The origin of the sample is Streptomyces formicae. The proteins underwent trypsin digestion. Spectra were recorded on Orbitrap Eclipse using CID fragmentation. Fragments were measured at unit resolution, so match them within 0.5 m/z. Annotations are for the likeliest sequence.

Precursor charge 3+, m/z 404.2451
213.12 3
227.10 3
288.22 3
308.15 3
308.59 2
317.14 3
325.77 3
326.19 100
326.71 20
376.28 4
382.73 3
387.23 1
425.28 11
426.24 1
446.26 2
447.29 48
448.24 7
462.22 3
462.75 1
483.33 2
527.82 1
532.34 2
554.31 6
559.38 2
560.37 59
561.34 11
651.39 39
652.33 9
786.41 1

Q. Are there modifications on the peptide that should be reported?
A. Yes. To report: a TMTpro tag on the N-terminus.

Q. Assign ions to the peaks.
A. 326.19 is y5 2+, 560.37 is b3, 447.29 is b2, 651.39 is y5, 561.34 is b3 iso1, 425.28 is y3, 652.33 is y5 iso1, 448.24 is b2 iso1, 554.31 is y4, 376.28 is b1, 288.22 is y2, 213.12 is y3 2+, 382.73 is y6 2+, 462.22 is b6 2+, 426.24 is y3 iso1

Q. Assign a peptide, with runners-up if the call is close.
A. (tmtpro)-AALPEHLR (99%)